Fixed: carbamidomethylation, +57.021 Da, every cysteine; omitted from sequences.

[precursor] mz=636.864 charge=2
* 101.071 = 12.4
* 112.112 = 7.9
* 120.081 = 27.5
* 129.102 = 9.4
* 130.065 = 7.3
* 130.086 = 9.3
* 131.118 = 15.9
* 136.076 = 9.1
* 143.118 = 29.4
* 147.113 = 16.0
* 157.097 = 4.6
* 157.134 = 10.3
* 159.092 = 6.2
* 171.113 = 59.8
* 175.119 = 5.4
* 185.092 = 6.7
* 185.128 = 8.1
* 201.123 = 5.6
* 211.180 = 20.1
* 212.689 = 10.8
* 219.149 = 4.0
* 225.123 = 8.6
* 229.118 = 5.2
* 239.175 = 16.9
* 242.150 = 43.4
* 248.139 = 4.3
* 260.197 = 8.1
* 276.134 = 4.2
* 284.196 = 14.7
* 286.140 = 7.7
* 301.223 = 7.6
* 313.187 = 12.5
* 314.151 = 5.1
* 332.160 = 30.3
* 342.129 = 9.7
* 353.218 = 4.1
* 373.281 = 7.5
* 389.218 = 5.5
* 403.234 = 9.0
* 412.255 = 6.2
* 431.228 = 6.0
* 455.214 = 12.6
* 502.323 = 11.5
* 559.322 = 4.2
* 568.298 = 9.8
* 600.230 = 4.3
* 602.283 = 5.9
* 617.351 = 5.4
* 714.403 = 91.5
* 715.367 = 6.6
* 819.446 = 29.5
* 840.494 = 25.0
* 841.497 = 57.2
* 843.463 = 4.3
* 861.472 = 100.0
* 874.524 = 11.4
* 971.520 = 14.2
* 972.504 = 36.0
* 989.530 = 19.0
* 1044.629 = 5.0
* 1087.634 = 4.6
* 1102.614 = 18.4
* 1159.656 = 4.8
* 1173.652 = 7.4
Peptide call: VALQFPDELLK
Est. probability: 99%
Modified residues: none; Molecular formula: C60H97N13O17; Calculated monoisotopic mass: 1271.7125 Da; Backbone bonds with an ion: 10 of 10; Order not fixed by the main ion series: none
Fragment matches: 101.071 is imm Q | 120.081 is imm F | 129.102 is y1-18 | 130.086 is y1-17 | 143.118 is a2 | 147.113 is y1 | 157.134 is int. AL-28 | 171.113 is b2 | 185.128 is int. AL | 242.150 is int. LQ | 248.139 is int. QF-28 | 260.197 is y2 | 276.134 is int. QF | 284.196 is b3 | 313.187 is int. ALQ | 342.129 is int. PDE | 373.281 is y3 | 389.218 is int. LQF | 412.255 is b4 | 455.214 is int. PDEL | 502.323 is y4 | 559.322 is b5 | 568.298 is int. PDELL | 617.351 is y5 | 714.403 is y6 | 843.463 is y7-18 | 861.472 is y7 | 971.520 is y8-18 | 972.504 is y8-17 | 989.530 is y8 | 1102.614 is y9 | 1173.652 is y10

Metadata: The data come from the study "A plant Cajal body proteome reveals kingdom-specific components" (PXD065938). Source organism: Nicotiana benthamiana. Protease for the digest: trypsin. Charge deconvolution was applied to those fragments whose charge was readable.